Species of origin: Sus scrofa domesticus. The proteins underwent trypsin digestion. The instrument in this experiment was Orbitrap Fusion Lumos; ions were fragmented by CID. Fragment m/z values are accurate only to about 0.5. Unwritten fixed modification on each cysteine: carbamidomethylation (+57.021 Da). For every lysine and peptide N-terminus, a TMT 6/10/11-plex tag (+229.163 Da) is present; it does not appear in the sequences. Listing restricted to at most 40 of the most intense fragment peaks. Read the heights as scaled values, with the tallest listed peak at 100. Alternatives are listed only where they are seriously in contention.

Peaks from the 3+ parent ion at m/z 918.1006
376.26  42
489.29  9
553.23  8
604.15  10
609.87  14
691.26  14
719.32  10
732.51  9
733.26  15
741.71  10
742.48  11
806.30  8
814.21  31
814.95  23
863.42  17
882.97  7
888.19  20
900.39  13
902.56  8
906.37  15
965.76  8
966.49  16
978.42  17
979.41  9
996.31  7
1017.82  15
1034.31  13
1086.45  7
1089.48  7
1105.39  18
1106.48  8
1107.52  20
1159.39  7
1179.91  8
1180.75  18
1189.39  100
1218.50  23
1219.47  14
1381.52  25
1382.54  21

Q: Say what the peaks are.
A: [(376.26, "y1"), (489.29, "y2"), (719.32, "y4"), (806.30, "y5"), (863.42, "y6"), (978.42, "y7"), (1107.52, "y8"), (733.26, "b5"), (1034.31, "b7"), (1105.39, "b8"), (553.23, "b8(2+)"), (1218.50, "b9"), (609.87, "b9(2+)"), (1381.52, "b10"), (691.26, "b10(2+)"), (741.71, "b11(2+)"), (888.19, "b13(2+)"), (1017.82, "b16(2+)"), (1189.39, "b19(2+)"), (814.21, "b12-H2O(2+)"), (1179.91, "b19-H2O(2+)"), (979.41, "y7 M+1"), (1106.48, "b8 M+1"), (1219.47, "b9 M+1"), (1382.54, "b10 M+1")]

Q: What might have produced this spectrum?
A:
* EESSADWALYTYEDGSDDLK - secure

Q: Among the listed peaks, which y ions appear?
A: y1, y2, y4, y5, y6, y7 and y8.

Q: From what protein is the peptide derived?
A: Drebrin (A0A8D1ZZX2), residues 23 to 42; number of other genes with the same peptide: 8.

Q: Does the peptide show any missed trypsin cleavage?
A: None.

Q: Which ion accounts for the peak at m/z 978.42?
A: m/z 978.42, ion y7, the last 7 residues (DGSDDLK), charge 1+.